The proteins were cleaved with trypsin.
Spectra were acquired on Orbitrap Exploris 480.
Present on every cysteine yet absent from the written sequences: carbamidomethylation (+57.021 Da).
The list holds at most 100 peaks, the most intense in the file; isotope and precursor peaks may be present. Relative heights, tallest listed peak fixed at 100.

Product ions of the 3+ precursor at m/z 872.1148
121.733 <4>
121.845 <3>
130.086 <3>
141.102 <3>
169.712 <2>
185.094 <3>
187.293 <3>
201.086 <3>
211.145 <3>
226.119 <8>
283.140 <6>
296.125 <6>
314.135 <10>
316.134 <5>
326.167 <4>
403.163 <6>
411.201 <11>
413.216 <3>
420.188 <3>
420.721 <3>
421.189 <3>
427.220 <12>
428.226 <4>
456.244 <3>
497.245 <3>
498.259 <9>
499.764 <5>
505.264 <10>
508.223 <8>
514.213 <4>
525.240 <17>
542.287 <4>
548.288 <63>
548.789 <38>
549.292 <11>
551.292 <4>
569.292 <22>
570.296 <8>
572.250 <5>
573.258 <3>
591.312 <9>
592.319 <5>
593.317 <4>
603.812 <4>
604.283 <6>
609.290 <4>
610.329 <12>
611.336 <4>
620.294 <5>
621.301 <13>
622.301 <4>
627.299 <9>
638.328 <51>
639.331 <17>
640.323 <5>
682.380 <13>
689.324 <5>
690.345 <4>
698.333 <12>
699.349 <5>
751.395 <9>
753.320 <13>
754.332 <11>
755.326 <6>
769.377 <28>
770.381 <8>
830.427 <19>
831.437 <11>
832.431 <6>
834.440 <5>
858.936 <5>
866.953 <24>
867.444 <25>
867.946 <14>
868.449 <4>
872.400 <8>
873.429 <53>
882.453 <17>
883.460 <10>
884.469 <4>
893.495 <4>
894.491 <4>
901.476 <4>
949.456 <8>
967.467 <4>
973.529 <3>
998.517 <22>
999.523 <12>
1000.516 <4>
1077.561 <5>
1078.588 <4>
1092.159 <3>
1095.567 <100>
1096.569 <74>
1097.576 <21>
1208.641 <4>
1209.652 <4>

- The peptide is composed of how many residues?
  26 amino acid residues.

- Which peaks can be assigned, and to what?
  505.264 y5 | 620.294 y6 +D | 830.427 y8 +PI | 901.476 y9 +A | 998.517 y10 +P | 499.764 y10(2+) | 1095.567 y11 +P | 548.288 y11(2+) | 1208.641 y12 +L | 866.953 y17(2+) | 201.086 b2 +AE | 514.213 b5 +PSE | 627.299 b6 +L | 698.333 b7 +A | 769.377 b8 +A | 882.453 b9 +I | 130.086 y1-17 | 1077.561 y11-18 | 609.290 b6-18 | 185.094 int(PS) | 211.145 int(IP) | 226.119 int(PQ) | 283.140 int(PQG) | 296.125 int(EPS-18) | 314.135 int(EPS) | 411.201 int(PQGQ) | 413.216 int(GQNL) | 427.220 int(PSEL) | 498.259 int(PSELA) | 525.240 int(PQGQN) | 569.292 int(PSELAA) | 591.312 int(PPAPID) | 638.328 int(PQGQNL) | 428.226 int(PSEL) iso1 | 548.789 y11(2+) iso1 | 549.292 y11(2+) iso2 | 570.296 int(PSELAA) iso1 | 592.319 int(PPAPID) iso1 | 639.331 int(PQGQNL) iso1 | 770.381 b8 iso1 | 831.437 y8 iso1 | 883.460 b9 iso1 | 884.469 b9 iso2 | 999.523 y10 iso1 | 1096.569 y11 iso1 | 1097.576 y11 iso2 | 1209.652 y12 iso1

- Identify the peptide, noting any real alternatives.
  AEPSELAAIPQGQNLPPAPIDGSVDK (confident, 99%)

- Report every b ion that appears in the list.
  b2, b5, b6, b7, b8 and b9.

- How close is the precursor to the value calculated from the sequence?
  Taking 872.1168 as the calculated m/z, the error equals -2.3 ppm.

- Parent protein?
  inorganic diphosphatase (AO090005001437, Q2UQ06, Aspergillus oryzae), residues 160 to 185.